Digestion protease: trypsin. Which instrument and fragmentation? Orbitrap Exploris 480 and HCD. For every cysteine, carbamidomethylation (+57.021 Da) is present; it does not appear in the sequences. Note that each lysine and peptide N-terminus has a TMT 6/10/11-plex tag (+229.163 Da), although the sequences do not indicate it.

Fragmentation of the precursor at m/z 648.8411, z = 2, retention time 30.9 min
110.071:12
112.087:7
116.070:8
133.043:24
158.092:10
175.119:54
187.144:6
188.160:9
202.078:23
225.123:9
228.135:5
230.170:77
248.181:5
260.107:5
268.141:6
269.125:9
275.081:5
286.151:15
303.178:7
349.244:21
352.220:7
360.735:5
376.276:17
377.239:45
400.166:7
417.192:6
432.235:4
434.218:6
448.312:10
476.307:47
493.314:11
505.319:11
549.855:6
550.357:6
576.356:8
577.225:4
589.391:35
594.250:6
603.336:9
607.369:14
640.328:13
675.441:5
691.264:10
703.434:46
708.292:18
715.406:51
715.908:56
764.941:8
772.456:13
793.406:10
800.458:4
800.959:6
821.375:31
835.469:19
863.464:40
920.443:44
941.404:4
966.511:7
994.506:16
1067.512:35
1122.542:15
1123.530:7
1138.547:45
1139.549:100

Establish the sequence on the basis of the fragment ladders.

Given a precursor m/z of 648.8411 and a charge of 2+, the neutral mass equals 1295.668 Da.

y series | from C-terminus | start H2O + H+ (19.018):
y1 175.119: +156.101 = R
y2 303.178: +128.059 = Q
y3 434.218: +131.040 = M
y4 594.250: +160.032 = C(+57.02)
y5 708.292: +114.042 = N
y6 821.375: +113.083 = L/I
y7 920.443: +99.068 = V
From the end of the y ladder to the whole peptide (MH+): 376.23 = F with the terminal +229.16

b-ion series, N-terminus onward, starting at 1.007 (a proton):
b1 377.239: +376.232 = F with the terminal +229.16
b2 476.307: +99.068 = V
b3 589.391: +113.084 = L/I
b4 703.434: +114.043 = N
b5 863.464: +160.030 = C(+57.02)
b6 994.506: +131.042 = M
Gap between the last b ion and the whole peptide (MH+, less water): 284.16 = a gap that fits Q + R (order open)

This spectrum was matched to FVLNCMQR, which has a computed mass of 1295.668 Da. Telling L from I takes more than these masses.

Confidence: firm, 99%
Labelled peaks:
175.119 y1
303.178 y2
434.218 y3
594.250 y4
708.292 y5
821.375 y6
920.443 y7
377.239 b1
476.307 b2
589.391 b3
703.434 b4
863.464 b5
994.506 b6
158.092 y1-17
286.151 y2-17
417.192 y3-17
577.225 y4-17
691.264 y5-17
349.244 a1
448.312 a2
675.441 a4
835.469 a5
966.511 a6
640.328 parent-17^2+
228.135 internal LN
260.107 internal MQ
275.081 internal NC
112.087 imm(R-17)
133.043 imm(C(cam))
230.170 tag ion